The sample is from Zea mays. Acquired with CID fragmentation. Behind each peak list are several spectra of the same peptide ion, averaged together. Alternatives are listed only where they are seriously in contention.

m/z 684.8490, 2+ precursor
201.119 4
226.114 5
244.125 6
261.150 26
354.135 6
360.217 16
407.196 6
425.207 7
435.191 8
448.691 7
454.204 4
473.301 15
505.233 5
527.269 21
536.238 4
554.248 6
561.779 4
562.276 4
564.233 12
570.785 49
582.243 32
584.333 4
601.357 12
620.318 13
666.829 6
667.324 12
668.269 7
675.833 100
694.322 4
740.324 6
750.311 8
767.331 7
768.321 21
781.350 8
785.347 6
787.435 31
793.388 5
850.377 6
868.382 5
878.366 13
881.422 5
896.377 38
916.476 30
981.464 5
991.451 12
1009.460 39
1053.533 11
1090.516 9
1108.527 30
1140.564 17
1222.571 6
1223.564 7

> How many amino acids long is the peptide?
11 amino acid residues.

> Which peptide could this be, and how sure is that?
EVSHEWQLVNK
How sure: firm

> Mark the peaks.
201.119  a2
244.125  y2-NH3
261.150  y2
354.135  SHE internal
360.217  y3
435.191  b4-H2O
448.691  b7²⁺
473.301  y4
505.233  b8²⁺
527.269  y8²⁺
554.248  a5
561.779  y9-H2O²⁺
562.276  y9-NH3²⁺
564.233  b5-H2O
570.785  y9²⁺
582.243  b5
584.333  y5-NH3
601.357  y5
620.318  y10²⁺
675.833  precursor-H2O²⁺
740.324  a6
750.311  b6-H2O
768.321  b6
787.435  y6
868.382  a7
878.366  b7-H2O
896.377  b7
916.476  y7
981.464  a8
991.451  b8-H2O
1009.460  b8
1053.533  y8
1090.516  b9-H2O
1108.527  b9
1140.564  y9
1222.571  b10
1223.564  b10 M+1